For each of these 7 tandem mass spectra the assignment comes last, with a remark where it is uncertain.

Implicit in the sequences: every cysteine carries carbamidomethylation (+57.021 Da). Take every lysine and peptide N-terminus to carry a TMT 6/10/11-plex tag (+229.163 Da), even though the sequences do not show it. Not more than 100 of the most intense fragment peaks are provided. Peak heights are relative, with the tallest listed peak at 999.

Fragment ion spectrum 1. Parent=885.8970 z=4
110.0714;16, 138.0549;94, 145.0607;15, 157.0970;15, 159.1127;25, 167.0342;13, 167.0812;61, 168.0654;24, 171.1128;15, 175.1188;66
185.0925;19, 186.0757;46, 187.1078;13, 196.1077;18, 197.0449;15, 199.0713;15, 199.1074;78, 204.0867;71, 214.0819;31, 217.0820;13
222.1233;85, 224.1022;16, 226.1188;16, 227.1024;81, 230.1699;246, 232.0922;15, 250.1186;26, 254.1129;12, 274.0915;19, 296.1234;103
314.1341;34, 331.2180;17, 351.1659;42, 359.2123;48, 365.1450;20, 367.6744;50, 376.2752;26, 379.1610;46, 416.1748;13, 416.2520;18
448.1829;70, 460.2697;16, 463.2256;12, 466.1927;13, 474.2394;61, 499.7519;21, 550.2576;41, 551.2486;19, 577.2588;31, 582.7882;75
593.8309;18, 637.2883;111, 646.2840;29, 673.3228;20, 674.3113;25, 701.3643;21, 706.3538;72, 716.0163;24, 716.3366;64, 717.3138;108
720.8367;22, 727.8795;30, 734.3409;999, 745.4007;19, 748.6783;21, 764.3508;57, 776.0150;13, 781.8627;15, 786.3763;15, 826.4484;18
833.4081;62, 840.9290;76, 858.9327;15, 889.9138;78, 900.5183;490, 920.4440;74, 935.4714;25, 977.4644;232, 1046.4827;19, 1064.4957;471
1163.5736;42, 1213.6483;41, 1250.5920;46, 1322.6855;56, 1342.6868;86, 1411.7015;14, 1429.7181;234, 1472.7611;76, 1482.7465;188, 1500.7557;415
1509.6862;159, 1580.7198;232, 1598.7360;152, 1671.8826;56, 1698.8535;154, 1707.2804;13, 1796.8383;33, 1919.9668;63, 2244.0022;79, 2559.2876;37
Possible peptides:
* EDKS[+79.9663]PSEESAPTTS[+79.9663]PESVSGSVPSSGSSGR [75%]
* EDKS[+79.9663]PSEESAPTT[+79.9663]SPESVSGSVPSSGSSGR [10%]
* EDKS[+79.9663]PSEESAPT[+79.9663]TSPESVSGSVPSSGSSGR [10%]
The doubt is over which residue is modified.
Observed mass: 3539.559 Da
Matched peaks, assuming the first: 145.0607 int SG; 157.0970 int PS-CO; 159.1127 int SV-CO; 167.0812 int PS-H2O; 171.1128 int PT-CO; 175.1188 y1; 185.0925 int PS; 187.1078 int SV; 199.0713 int SE-H2O; 199.1074 int PT; 214.0819 int SGS-H2O; 217.0820 int SE; 227.1024 int PE; 230.1699 intact tag; 232.0922 int SGS; 296.1234 int PSE-H2O; 314.1341 int PSE; 331.2180 a1; 359.2123 b1; 367.6744 y8²⁺; 416.1748 int PSSGS; 416.2520 b3²⁺; 463.2256 y5; 474.2394 b2; 499.7519 b4²⁺; 550.2576 y6; 582.7882 b6-H2O²⁺; 637.2883 y7; 716.3366 y8-H2O; 717.3138 y8-NH3; 720.8367 b8²⁺; 734.3409 y8; 764.3508 b9²⁺; 833.4081 y9; 889.9138 b12-H2O²⁺; 900.5183 b4-H3PO4; 920.4440 y10; 977.4644 y11; 1046.4827 y12-H2O; 1064.4957 y12; 1163.5736 y13; 1213.6483 b7-H3PO4; 1250.5920 y14; 1342.6868 b8-H3PO4; 1429.7181 b9-H3PO4; 1500.7557 b10-H3PO4; 1509.6862 b9-H2O; 1580.7198 b10-H2O; 1598.7360 b10; 1698.8535 b12-H3PO4; 1796.8383 b12

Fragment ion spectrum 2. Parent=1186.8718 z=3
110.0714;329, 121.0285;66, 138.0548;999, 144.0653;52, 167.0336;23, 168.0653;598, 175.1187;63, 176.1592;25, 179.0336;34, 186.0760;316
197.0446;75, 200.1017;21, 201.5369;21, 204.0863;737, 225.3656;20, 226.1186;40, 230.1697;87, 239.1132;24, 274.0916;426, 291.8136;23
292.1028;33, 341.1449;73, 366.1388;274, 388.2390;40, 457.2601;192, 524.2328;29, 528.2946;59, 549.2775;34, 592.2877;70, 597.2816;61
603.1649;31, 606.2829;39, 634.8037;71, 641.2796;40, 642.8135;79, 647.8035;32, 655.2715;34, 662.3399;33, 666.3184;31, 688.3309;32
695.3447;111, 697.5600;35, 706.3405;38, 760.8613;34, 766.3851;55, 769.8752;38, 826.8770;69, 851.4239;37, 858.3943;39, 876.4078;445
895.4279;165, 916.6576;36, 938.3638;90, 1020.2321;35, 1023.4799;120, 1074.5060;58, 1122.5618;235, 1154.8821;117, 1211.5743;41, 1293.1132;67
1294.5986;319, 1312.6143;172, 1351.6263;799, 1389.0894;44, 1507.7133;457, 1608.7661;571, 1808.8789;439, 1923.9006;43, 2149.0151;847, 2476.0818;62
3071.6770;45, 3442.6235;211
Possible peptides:
* SASACST[+79.9663]PTHTPQDSLTGVGGDVQEAFAQSSR [60%]
* SASACS[+79.9663]TPTHTPQDSLTGVGGDVQEAFAQSSR [30%]
The doubt is over which residue is modified.
Observed mass: 3557.594 Da
Matched peaks, assuming the first: 110.0714 imm. H; 175.1187 y1; 200.1017 int AQ; 226.1186 int PQ; 230.1697 intact tag; 239.1132 int TH; 341.1449 int PQD; 388.2390 b2; 457.2601 b3-H2O; 528.2946 b4-H2O; 606.2829 b10-H3PO4²⁺; 647.8035 y12²⁺; 655.2715 b10²⁺; 688.3309 b5-H2O; 695.3447 y6; 706.3405 b5; 766.3851 y7; 826.8770 b14-H3PO4²⁺; 876.4078 b7-H3PO4; 895.4279 y8; 1023.4799 y9; 1074.5060 b9-H3PO4; 1122.5618 y10; 1211.5743 b10-H3PO4; 1293.1132 y25²⁺; 1294.5986 y12; 1312.6143 b11-H3PO4; 1351.6263 y13; 1507.7133 y15; 1608.7661 y16; 1808.8789 y18; 1923.9006 y19; 2149.0151 y21

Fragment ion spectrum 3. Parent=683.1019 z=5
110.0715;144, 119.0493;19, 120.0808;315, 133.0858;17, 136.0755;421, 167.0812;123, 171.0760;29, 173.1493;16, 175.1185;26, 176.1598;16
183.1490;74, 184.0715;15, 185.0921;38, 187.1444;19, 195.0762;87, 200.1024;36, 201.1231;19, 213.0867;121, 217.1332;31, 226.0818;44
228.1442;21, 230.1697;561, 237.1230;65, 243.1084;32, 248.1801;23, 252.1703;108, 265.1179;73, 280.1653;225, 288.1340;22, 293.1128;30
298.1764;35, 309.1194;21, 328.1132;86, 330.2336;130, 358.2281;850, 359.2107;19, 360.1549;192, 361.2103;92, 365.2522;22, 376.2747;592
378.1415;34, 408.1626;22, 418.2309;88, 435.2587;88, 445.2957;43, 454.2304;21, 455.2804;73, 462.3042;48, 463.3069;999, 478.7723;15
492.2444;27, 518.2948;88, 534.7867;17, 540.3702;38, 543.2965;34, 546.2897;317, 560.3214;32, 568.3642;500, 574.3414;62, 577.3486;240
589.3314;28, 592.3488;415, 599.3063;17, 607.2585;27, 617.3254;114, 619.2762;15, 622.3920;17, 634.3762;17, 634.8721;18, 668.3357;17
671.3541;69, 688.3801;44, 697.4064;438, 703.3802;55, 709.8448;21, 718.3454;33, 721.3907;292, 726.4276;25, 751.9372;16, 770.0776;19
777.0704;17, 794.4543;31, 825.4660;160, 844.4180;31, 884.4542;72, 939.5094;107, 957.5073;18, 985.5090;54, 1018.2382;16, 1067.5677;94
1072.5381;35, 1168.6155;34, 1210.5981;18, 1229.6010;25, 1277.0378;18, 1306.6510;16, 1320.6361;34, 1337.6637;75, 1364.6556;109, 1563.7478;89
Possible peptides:
* MGQAGS[+79.9663]TISNS[+79.9663]HAQPFDFPDDNQNSK [35%]
* MGQAGS[+79.9663]TIS[+79.9663]NSHAQPFDFPDDNQNSK [25%]
* MGQAGST[+79.9663]ISNS[+79.9663]HAQPFDFPDDNQNSK [10%]
* MGQAGST[+79.9663]IS[+79.9663]NSHAQPFDFPDDNQNSK [10%]
The doubt is over which residue is modified.
Observed mass: 3410.473 Da
Matched peaks, assuming the first: 110.0715 imm. H; 120.0808 imm. F; 230.1697 intact tag; 328.1132 int PDD; 360.1549 int PFD; 361.2103 b1; 376.2747 y1; 418.2309 b2; 445.2957 y2-H2O; 463.3069 y2; 518.2948 a3; 546.2897 b3; 560.3214 y3-NH3; 577.3486 y3; 589.3314 a4; 617.3254 b4; 688.3801 y4-NH3; 844.4180 b7-H3PO4; 957.5073 b8-H3PO4

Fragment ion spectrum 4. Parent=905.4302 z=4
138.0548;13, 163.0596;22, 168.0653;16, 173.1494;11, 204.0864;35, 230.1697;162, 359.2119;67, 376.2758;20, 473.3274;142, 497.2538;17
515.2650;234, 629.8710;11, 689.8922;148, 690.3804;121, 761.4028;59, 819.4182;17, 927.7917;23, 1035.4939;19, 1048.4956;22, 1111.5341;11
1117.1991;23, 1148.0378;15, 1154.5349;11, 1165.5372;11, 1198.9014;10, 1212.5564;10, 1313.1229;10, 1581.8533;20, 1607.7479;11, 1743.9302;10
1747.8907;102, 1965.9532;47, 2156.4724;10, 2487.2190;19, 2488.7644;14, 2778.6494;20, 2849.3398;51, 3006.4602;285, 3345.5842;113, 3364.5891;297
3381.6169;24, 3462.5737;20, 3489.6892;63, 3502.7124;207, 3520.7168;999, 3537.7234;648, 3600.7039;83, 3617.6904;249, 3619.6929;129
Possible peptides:
* ESS[+79.9663]PEKEAEEGCPEKESEEGCPK [70%]
* ES[+79.9663]SPEKEAEEGCPEKESEEGCPK [20%]
The doubt is over which residue is modified.
Observed mass: 3617.692 Da
Matched peaks, assuming the first: 230.1697 intact tag; 359.2119 b1; 376.2758 y1; 473.3274 y2; 515.2650 b3-H3PO4; 690.3804 y4; 761.4028 y9²⁺; 819.4182 y5; 1035.4939 y7; 1747.8907 y11; 3006.4602 y20

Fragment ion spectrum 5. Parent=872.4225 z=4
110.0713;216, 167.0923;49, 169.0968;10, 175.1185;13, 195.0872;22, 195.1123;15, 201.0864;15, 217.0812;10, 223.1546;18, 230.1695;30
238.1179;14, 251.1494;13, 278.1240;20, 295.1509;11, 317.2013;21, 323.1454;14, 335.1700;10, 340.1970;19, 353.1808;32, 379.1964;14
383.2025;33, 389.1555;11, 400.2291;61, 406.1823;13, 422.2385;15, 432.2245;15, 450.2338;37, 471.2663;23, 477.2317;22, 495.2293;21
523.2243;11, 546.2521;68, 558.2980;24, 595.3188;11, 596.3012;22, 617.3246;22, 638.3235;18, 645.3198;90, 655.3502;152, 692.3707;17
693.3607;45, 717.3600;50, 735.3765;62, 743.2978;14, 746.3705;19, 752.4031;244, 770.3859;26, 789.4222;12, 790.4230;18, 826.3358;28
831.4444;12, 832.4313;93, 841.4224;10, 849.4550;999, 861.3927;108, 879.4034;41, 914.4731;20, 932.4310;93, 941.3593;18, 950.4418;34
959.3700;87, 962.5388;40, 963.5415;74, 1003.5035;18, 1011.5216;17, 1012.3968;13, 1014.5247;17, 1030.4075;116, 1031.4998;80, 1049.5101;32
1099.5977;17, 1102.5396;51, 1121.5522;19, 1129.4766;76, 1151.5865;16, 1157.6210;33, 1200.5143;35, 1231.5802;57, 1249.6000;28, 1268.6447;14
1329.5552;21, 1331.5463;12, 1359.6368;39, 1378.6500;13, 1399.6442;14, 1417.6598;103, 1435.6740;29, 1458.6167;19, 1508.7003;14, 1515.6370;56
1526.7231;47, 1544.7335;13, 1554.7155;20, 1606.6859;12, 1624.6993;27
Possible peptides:
* VESGDPSLHPPPSPGTPSATPAS[+79.9663]PPASATPSQR [15%]
* VESGDPSLHPPPSPGTPSAT[+79.9663]PASPPASATPSQR [15%]
* VESGDPSLHPPPS[+79.9663]PGTPSATPASPPASATPSQR [15%]
* VESGDPSLHPPPSPGT[+79.9663]PSATPASPPASATPSQR [10%]
The doubt is over which residue is modified.
Observed mass: 3485.661 Da
Matched peaks, assuming the first: 110.0713 imm. H; 175.1185 y1; 230.1695 intact tag; 717.3600 b5; 746.3705 y7; 914.4731 y9; 1011.5216 y10; 1014.5247 b8; 1151.5865 b9

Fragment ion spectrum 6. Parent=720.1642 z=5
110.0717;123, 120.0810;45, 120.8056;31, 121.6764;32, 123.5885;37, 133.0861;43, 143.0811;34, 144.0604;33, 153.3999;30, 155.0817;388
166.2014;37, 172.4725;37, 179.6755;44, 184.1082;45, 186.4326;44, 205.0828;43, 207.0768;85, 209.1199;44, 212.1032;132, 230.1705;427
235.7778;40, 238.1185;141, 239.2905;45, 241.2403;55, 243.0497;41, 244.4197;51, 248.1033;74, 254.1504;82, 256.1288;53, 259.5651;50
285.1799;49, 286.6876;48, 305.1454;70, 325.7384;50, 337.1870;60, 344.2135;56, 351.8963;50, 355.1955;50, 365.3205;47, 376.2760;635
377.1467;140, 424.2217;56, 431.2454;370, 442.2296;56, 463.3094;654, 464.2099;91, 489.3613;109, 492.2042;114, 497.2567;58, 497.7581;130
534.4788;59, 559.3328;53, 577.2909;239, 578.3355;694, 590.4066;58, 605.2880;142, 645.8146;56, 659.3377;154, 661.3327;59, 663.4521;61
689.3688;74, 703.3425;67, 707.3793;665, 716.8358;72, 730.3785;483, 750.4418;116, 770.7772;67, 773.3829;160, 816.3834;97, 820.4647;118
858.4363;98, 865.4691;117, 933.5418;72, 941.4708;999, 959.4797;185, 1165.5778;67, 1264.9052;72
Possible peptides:
* NSPMAQT[+79.9663]PPCHLPNIPGVTSPGTLIEDSK [70%]
* NSPMAQTPPCHLPNIPGVTS[+79.9663]PGTLIEDSK [20%]
The doubt is over which residue is modified.
Observed mass: 3595.785 Da
Matched peaks, assuming the first: 110.0717 imm. H; 155.0817 int PG; 184.1082 int PN-CO; 212.1032 int PN; 230.1705 intact tag; 238.1185 int PGT-H2O; 254.1504 int PGV; 256.1288 int PGT; 344.2135 b1; 355.1955 int PGVT; 376.2760 y1; 431.2454 b2; 442.2296 int PGVTS; 463.3094 y2; 492.2042 int PPCH; 578.3355 y3; 605.2880 int PPCHL; 659.3377 b4; 689.3688 y4-H2O; 707.3793 y4; 716.8358 b11-H3PO4²⁺; 730.3785 b5; 773.3829 b12-H3PO4²⁺; 820.4647 y5; 858.4363 b6; 933.5418 y6; 941.4708 b7-H3PO4

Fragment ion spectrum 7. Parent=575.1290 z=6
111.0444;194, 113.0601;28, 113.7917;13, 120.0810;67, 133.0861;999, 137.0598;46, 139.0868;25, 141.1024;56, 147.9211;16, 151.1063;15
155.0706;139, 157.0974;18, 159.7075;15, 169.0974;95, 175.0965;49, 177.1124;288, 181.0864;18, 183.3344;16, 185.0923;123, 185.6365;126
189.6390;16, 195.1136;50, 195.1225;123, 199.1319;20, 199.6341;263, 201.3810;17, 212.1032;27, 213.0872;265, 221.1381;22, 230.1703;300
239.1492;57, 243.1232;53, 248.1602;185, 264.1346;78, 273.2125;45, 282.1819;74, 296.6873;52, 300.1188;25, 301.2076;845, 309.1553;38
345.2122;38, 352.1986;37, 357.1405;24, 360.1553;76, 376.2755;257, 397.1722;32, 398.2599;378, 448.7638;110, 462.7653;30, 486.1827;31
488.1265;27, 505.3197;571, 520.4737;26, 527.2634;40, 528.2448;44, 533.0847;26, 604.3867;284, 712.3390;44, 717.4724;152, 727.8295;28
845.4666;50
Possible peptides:
* APPPPSS[+79.9663]PPPGGAPDGSEPSPDFPALLVEK [45%]
* APPPPS[+79.9663]SPPPGGAPDGSEPSPDFPALLVEK [10%]
The doubt is over which residue is modified.
Observed mass: 3444.730 Da
Matched peaks, assuming the first: 120.0810 imm. F; 212.1032 int PGG; 230.1703 intact tag; 273.2125 a1; 282.1819 int PAL; 300.1188 int SPD; 301.2076 b1; 309.1553 int PPGG; 357.1405 int PDGS; 360.1553 int PDF; 376.2755 y1; 397.1722 int PSPD; 398.2599 b2; 486.1827 int PDGSE; 505.3197 y2; 528.2448 int PDFPA; 604.3867 y3; 717.4724 y4; 845.4666 b7-H3PO4

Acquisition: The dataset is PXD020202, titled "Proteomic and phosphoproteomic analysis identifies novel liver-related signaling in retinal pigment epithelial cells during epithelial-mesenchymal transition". Sample from Homo sapiens. The protein sample was treated with trypsin for digestion. The experiment used Q Exactive as its mass spectrometer. The software merged each recognised isotope cluster into one peak at charge 1.